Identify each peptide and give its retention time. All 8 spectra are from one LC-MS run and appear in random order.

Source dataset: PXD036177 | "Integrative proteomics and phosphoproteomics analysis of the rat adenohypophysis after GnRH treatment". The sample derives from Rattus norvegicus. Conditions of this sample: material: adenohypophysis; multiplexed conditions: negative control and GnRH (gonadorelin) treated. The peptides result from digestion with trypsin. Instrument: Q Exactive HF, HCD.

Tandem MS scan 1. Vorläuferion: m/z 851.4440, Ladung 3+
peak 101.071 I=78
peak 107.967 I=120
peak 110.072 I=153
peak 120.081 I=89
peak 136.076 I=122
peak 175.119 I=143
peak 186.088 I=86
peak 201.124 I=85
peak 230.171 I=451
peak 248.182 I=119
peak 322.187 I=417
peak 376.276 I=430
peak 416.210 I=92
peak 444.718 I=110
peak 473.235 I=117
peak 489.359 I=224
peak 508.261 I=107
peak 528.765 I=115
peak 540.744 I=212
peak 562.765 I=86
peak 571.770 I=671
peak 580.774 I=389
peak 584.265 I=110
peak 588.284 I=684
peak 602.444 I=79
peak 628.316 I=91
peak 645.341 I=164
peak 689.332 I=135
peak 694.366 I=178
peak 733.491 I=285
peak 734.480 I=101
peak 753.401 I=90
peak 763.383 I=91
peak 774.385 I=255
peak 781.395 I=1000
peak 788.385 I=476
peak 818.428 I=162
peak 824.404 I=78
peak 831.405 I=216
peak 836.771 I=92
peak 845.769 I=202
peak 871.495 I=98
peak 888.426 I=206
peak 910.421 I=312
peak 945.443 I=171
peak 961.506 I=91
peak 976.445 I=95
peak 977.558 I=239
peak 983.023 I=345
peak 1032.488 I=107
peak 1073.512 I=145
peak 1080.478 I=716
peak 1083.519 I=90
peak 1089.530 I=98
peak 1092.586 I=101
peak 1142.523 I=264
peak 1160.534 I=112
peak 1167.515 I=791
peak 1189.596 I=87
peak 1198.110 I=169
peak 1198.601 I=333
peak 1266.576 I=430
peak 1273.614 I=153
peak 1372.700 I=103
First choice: (tmt)-NEDTPNRQYLDEDMLLK(tmt) - very high
Assignments: 588.284 -> b3; 788.385 -> b11(2+); 230.171 -> intact tag; 376.276 -> y1; 983.023 -> y14(2+); 910.421 -> b13(2+); 733.491 -> y4; 977.558 -> y6; 489.359 -> y2; 845.769 -> parent-17(3+); 818.428 -> y11-17(2+); 689.332 -> b4; 136.076 -> Y immonium; 528.765 -> b7(2+); 1032.488 -> b15(2+); 1092.586 -> y7; 602.444 -> y3; 101.071 -> Q immonium
RT: 42.3 min

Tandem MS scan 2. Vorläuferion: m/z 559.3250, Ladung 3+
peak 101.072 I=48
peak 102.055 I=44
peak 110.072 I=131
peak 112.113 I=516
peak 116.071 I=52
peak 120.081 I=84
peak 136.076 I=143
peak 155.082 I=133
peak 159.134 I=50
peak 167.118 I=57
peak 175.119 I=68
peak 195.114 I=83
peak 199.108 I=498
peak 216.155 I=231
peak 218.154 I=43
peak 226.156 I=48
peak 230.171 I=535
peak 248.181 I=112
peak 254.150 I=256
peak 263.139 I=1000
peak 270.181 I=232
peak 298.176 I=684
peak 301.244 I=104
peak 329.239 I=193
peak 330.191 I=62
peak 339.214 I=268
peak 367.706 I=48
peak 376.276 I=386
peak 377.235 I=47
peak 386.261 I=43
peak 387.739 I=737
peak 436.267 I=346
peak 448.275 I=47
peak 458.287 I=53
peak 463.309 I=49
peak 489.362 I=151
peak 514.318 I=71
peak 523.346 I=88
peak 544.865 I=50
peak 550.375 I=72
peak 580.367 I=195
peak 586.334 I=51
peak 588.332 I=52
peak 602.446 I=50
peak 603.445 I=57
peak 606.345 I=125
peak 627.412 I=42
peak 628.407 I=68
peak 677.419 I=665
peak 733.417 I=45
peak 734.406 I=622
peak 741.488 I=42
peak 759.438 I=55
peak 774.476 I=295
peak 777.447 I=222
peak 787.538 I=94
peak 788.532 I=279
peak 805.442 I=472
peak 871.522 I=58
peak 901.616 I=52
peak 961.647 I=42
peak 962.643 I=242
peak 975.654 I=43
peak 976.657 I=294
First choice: (tmt)-FAGTAGAPPPGFK(tmt) - very high
Assignments: 387.739 -> y5(2+); 677.419 -> y4; 734.406 -> b6; 230.171 -> intact tag; 805.442 -> b7; 376.276 -> y1; 436.267 -> y6(2+); 774.476 -> y5; 339.214 -> y4(2+); 777.447 -> a7; 580.367 -> y3; 606.345 -> b4; 523.346 -> y2; 120.081 -> F immonium; 871.522 -> y6; 588.332 -> b4-18; 586.334 -> y10(2+); 377.235 -> b1; 448.275 -> b2
RT: 39.8 min

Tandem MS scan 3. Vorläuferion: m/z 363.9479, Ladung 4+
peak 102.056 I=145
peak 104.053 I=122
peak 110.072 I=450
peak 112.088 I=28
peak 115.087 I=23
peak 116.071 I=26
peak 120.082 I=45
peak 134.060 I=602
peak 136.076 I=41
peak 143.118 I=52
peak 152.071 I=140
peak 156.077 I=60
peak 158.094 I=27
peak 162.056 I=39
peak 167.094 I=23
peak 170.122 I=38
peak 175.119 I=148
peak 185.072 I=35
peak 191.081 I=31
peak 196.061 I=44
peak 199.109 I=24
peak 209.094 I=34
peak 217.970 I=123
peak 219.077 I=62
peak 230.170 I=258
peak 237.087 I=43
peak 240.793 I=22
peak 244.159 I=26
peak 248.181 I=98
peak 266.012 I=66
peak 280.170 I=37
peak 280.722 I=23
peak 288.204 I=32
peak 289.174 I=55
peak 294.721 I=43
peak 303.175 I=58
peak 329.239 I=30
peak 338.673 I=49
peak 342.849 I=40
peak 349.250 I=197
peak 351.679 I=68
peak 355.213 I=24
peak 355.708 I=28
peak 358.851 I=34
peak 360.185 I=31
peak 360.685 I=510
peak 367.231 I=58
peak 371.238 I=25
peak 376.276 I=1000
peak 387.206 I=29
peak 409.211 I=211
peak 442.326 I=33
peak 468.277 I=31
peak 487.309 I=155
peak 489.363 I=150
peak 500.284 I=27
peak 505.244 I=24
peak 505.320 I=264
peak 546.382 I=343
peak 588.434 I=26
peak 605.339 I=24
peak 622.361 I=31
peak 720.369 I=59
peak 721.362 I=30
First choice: (tmt)-HTHDPMEK(tmt) - very high
Assignments: 376.276 -> y1; 360.685 -> b4(2+); 110.072 -> H immonium; 505.320 -> y2; 230.170 -> intact tag; 409.211 -> b5(2+); 487.309 -> y2-18; 102.056 -> E immonium; 104.053 -> M immonium; 351.679 -> b4-18(2+); 720.369 -> b4; 367.231 -> b1; 303.175 -> b3(2+); 468.277 -> b2; 244.159 -> y2-18(2+); 605.339 -> b3; 240.793 -> b4(3+)
RT: 11.5 min

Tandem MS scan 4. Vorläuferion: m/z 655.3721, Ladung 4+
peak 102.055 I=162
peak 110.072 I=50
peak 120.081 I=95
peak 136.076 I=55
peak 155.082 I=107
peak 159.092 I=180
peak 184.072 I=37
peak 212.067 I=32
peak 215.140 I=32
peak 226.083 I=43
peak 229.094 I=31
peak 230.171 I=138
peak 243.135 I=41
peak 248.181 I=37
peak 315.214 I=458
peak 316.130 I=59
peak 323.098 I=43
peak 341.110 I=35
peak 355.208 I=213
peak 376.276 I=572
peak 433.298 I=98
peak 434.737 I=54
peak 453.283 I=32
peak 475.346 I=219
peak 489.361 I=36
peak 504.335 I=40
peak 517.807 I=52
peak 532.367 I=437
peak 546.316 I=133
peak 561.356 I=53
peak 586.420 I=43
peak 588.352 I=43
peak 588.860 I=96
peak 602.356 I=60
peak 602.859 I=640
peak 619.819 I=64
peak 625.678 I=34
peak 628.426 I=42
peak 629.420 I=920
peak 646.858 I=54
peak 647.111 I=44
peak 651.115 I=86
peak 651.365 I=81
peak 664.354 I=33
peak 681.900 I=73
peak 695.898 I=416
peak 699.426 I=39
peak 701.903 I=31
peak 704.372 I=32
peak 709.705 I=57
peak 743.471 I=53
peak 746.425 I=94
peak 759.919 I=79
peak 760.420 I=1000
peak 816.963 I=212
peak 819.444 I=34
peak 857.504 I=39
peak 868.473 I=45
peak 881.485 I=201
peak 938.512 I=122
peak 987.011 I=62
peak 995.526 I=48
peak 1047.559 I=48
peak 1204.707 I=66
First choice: (tmt)-K(tmt)GFNEGLWEIENNPGVK(tmt) - very high
Assignments: 760.420 -> b9(2+); 629.420 -> y4; 602.859 -> b7(2+); 376.276 -> y1; 315.214 -> y4(2+); 532.367 -> y3; 695.898 -> b8(2+); 475.346 -> y2; 816.963 -> b10(2+); 881.485 -> b11(2+); 159.092 -> W immonium; 102.055 -> E immonium; 230.171 -> intact tag; 546.316 -> b6(2+); 938.512 -> b12(2+); 155.082 -> PG internal; 120.081 -> F immonium; 651.115 -> parent-17(4+); 651.365 -> parent-17(4+) iso1; 1204.707 -> b7; 987.011 -> b13-17(2+); 316.130 -> WE internal; 743.471 -> y5; 517.807 -> b5(2+); 995.526 -> b13(2+); 243.135 -> EI internal; 857.504 -> y6; 215.140 -> EI-28 internal; 453.283 -> b4(2+); 229.094 -> NN internal
RT: 45.4 min

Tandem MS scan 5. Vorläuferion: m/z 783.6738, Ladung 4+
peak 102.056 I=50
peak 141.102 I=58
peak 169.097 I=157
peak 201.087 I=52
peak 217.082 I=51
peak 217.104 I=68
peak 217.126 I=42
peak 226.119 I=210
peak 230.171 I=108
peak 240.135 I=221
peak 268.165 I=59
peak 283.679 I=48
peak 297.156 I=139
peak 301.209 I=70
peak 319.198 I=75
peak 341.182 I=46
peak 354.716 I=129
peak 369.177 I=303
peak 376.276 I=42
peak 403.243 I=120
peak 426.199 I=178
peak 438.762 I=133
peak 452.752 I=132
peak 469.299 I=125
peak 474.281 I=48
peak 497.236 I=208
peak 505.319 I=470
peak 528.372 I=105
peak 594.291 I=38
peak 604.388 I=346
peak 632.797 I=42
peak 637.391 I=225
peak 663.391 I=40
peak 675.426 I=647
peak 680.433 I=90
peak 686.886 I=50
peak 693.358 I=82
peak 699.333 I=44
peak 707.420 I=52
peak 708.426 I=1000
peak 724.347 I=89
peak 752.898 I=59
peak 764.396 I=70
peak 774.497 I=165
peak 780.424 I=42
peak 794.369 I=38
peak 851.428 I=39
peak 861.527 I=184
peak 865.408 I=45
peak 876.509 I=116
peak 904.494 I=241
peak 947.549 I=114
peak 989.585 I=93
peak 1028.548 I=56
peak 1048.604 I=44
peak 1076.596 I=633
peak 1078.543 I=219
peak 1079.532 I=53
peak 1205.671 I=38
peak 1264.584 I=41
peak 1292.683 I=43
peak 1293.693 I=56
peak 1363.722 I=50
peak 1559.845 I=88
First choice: (tmt)-APAPAAPAAEPQAEAPVASSEQSVAVK(tmt)E - very high
Assignments: 708.426 -> b6; 675.426 -> y4; 1076.596 -> b10; 505.319 -> y2; 604.388 -> y3; 369.177 -> PAAE internal; 637.391 -> b5; 240.135 -> APA internal; 226.119 -> PQ internal; 497.236 -> PQAEA internal; 861.527 -> y6; 426.199 -> AEPQ internal; 774.497 -> y5; 169.097 -> PA internal; 297.156 -> PQA internal; 469.299 -> b3; 876.509 -> b8; 947.549 -> b9; 230.171 -> intact tag; 528.372 -> AVK(tmt) internal; 989.585 -> y7; 680.433 -> a6; 1559.845 -> y13; 301.209 -> b1; 268.165 -> APV internal; 141.102 -> PA-28 internal; 1293.693 -> y10 iso1; 1028.548 -> y18(2+); 201.087 -> AE internal; 217.082 -> SE internal; 102.056 -> E immonium; 1363.722 -> y11; 1048.604 -> a10; 1292.683 -> y10; 780.424 -> y13(2+); 1205.671 -> y9; 594.291 -> PAAEPQ internal
RT: 36.8 min

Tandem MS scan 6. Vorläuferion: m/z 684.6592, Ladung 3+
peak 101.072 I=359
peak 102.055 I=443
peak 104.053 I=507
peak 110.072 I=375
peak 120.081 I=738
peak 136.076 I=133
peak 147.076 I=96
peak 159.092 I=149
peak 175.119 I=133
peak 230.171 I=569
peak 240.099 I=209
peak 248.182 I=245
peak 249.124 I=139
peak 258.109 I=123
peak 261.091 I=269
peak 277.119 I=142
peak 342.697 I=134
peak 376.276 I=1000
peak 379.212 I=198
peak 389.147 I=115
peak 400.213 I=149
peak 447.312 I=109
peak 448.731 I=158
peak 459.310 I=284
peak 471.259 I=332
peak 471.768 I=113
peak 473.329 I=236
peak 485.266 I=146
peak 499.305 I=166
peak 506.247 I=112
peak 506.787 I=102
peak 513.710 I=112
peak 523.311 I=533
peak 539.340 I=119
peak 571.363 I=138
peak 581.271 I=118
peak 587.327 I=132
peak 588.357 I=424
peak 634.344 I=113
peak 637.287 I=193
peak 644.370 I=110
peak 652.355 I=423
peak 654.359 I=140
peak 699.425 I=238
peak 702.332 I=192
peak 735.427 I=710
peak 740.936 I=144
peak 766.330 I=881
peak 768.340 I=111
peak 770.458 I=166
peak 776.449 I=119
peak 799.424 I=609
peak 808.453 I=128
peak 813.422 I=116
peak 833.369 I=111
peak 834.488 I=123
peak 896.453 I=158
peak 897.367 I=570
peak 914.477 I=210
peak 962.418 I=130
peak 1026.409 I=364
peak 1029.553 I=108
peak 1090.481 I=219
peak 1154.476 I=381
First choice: (tmt)-M(ox)EMEMEQVFEM(ox)K(tmt) - high
Assignments: 376.276 -> y1; 766.330 -> b4; 120.081 -> F immonium; 735.427 -> y4-64; 799.424 -> y4; 897.367 -> b5; 230.171 -> intact tag; 523.311 -> y2; 104.053 -> M immonium; 102.055 -> E immonium; 588.357 -> y3-64; 652.355 -> y3; 1154.476 -> b7; 1026.409 -> b6; 101.072 -> Q immonium; 459.310 -> y2-64; 261.091 -> EM internal; 240.099 -> EQ-18 internal; 637.287 -> b3; 702.332 -> b4-64; 400.213 -> y4(2+); 277.119 -> FE internal; 249.124 -> FE-28 internal; 962.418 -> b6-64; 258.109 -> EQ internal; 834.488 -> y5-64; 389.147 -> MEQ internal; 634.344 -> y3-18; 506.247 -> b2; 833.369 -> b5-64
RT: 45.4 min

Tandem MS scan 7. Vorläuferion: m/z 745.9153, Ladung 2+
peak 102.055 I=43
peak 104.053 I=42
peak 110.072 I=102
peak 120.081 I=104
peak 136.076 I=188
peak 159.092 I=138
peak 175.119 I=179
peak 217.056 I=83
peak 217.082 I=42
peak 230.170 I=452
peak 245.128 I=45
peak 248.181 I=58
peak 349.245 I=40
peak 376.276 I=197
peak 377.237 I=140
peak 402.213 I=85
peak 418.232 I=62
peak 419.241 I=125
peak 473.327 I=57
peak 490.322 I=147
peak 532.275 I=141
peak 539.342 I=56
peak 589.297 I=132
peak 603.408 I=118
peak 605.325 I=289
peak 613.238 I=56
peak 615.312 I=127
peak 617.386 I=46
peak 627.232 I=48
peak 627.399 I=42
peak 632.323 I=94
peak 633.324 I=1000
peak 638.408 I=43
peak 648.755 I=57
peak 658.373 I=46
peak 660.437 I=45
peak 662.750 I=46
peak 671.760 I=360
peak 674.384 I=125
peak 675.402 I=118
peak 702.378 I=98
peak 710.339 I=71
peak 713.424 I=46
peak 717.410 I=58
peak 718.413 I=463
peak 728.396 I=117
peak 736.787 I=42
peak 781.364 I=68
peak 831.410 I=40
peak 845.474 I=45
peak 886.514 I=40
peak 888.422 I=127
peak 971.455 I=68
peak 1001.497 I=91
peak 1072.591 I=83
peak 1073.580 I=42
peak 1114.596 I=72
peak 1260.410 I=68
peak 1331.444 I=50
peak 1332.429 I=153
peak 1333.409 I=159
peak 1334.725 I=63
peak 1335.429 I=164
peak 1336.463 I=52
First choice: (tmt)-FLIGPEGEPFR - very high
Assignments: 230.170 -> intact tag; 175.119 -> y1; 490.322 -> b2; 377.237 -> b1; 888.422 -> y8; 419.241 -> y3; 603.408 -> b3; 120.081 -> F immonium; 1001.497 -> y9; 402.213 -> y3-17; 1072.591 -> b8; 1114.596 -> y10; 660.437 -> b4; 102.055 -> E immonium; 349.245 -> a1; 831.410 -> y7; 886.514 -> b6
RT: 48.0 min

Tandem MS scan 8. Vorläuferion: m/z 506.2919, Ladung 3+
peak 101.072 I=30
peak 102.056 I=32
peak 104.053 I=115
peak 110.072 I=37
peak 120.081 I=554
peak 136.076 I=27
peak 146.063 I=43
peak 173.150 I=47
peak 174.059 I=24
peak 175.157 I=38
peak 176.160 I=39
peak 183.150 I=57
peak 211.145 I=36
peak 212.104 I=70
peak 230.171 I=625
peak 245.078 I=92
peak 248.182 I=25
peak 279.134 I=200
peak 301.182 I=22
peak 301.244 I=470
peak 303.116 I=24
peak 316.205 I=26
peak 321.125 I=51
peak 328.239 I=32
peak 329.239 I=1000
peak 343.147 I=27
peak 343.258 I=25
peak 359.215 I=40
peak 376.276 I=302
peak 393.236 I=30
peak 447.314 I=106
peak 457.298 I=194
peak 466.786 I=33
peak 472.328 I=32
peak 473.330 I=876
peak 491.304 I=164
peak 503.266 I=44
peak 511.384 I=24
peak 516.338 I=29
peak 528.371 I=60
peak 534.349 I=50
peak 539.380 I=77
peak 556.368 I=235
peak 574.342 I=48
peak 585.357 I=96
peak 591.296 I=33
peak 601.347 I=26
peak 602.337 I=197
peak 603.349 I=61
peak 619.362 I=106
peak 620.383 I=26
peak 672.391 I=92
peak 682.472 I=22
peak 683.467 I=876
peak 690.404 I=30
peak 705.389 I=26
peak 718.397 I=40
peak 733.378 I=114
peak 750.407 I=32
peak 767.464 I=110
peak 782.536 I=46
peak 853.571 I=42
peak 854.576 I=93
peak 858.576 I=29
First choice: (tmt)-VQVPNMQDK(tmt) - very high
Assignments: 329.239 -> b1; 230.171 -> intact tag; 301.244 -> a1; 376.276 -> y1; 556.368 -> b3; 602.337 -> y3-17; 457.298 -> b2; 491.304 -> y2; 104.053 -> M immonium; 733.378 -> y4-17; 767.464 -> b5; 619.362 -> y3; 528.371 -> a3; 750.407 -> y4; 101.072 -> Q immonium; 343.147 -> PNM internal; 601.347 -> y3-18; 301.182 -> y3-18(2+)
RT: 33.7 min